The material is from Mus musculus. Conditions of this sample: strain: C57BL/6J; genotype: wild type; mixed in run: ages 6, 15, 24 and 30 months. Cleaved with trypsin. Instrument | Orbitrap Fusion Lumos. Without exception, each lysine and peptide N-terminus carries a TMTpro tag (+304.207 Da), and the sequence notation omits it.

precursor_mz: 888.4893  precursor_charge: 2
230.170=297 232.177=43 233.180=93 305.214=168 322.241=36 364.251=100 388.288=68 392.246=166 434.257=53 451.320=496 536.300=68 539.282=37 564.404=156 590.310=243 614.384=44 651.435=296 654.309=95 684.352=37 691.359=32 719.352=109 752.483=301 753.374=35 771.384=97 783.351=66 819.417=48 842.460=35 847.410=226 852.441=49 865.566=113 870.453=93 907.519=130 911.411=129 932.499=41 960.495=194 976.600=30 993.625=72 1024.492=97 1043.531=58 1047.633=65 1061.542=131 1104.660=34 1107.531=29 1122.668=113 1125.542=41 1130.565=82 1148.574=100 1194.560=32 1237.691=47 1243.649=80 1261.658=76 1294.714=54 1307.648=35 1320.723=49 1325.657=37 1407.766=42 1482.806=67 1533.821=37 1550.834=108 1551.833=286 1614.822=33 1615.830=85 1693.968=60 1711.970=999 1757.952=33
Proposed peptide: SM[Oxidation]DEQLTSLK
Confidence: 0.99
Other candidates: n/a
Theoretical neutral mass: 1774.9632 Da; Precursor mass error: +0.5 ppm; Share of listed intensity explained: 54%; Cleavages seen: 9 of 9; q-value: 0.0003; Organism: Mus musculus; Measured neutral mass: 1774.964 Da; Order not shown by the fragments: none
Matched peaks:
mz,ion
451.320,y1
752.483,y4
651.435,y3
590.310,b3-CH4SO
847.410,b5-CH4SO
960.495,b6-CH4SO
305.214,whole tag
392.246,b1
564.404,y2
1061.542,b7-CH4SO
911.411,b5
1122.668,y7
865.566,y5
719.352,b4-CH4SO
364.251,a1
1148.574,b8-CH4SO
1024.492,b6
654.309,b3
1261.658,b9-CH4SO
993.625,y6
783.351,b4
1320.723,y9-CH4SO
1237.691,y8
1125.542,b7
684.352,y9-NH3++
539.282,b2
1325.657,b9
1307.648,b9-H2O
1104.660,y7-H2O
1194.560,b8-H2O
976.600,y6-NH3
1107.531,b7-H2O